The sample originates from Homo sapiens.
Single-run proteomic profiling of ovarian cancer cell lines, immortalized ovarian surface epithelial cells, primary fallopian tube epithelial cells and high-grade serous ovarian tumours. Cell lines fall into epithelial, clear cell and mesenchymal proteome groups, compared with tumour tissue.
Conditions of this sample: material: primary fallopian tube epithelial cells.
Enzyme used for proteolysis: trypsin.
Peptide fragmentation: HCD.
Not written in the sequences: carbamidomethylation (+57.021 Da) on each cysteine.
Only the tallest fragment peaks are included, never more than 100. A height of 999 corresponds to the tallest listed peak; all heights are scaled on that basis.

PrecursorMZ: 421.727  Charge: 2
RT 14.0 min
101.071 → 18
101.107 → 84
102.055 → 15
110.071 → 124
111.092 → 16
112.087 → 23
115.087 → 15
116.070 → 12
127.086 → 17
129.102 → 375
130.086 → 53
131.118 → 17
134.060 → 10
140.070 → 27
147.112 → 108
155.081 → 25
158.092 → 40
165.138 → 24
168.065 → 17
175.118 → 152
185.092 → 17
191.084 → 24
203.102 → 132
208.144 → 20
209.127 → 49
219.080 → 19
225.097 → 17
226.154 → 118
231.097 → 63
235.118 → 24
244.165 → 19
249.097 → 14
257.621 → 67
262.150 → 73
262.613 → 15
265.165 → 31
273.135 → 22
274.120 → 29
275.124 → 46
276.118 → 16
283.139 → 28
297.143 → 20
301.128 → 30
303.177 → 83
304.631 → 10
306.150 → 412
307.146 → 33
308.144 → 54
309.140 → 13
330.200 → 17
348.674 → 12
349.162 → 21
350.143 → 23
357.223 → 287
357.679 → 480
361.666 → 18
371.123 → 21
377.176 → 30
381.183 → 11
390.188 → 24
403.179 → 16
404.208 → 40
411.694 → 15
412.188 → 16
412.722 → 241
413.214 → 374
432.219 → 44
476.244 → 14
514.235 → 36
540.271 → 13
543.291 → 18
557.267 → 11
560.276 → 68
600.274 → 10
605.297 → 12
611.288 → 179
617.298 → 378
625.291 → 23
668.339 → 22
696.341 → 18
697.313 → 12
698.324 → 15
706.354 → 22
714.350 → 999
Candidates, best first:
1) KPGQEGAR - 99%
Formula: C34H59N13O12
Monoisotopic mass: 841.4406 Da
Observed mass: 841.439 Da
Order taken from the database: G6-A7
Annotated peaks:
m/z 101.071: Imm-Q
m/z 101.107: a(1)
m/z 102.055: Imm-E
m/z 112.087: Imm-R-NH3
m/z 127.086: internal PG-CO
m/z 155.081: internal PG
m/z 158.092: y(1)-NH3
m/z 175.118: y(1)
m/z 208.144: b(2)-H2O
m/z 209.127: b(2)-NH3
m/z 226.154: b(2)
m/z 265.165: b(3)-H2O
m/z 283.139: internal PGQ
m/z 303.177: y(3)
m/z 348.674: y(7)-H2O++
m/z 349.162: y(7)-NH3++
m/z 357.679: y(7)++
m/z 412.722: parent-H2O++
m/z 413.214: parent-NH3++
m/z 432.219: y(4)
m/z 540.271: b(5)
m/z 560.276: y(5)
m/z 600.274: y(6)-NH3
m/z 617.298: y(6)
m/z 668.339: b(7)
m/z 696.341: y(7)-H2O
m/z 714.350: y(7)